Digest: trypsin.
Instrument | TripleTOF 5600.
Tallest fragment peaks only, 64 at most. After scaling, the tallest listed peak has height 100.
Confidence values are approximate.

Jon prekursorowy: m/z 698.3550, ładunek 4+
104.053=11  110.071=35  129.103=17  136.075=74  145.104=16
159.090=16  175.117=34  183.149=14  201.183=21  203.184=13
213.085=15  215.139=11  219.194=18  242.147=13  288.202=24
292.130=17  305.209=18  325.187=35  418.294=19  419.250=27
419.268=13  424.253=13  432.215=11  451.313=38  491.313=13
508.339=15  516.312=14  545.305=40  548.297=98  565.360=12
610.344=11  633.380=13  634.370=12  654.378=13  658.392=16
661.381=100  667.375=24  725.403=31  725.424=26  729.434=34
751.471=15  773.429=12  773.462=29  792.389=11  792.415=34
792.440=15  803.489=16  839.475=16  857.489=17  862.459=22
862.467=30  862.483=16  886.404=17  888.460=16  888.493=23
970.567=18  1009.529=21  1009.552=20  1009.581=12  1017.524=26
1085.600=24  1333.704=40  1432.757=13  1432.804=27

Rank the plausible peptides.
(itraq8)-NELMYQLEQDHDLQAILQER (99%)

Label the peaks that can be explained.
  175.12 y1
  432.22 y3
  545.31 y4
  658.39 y5
  729.43 y6
  857.49 y7
  970.57 y8
  1085.60 y9
  419.25 b1
  548.30 b2
  661.38 b3
  792.42 b4
  839.48 y7-H2O
  633.38 a3
  242.15 QL internal
  292.13 YQ internal
  104.05 imm(M)
  110.07 imm(H)
  136.08 imm(Y)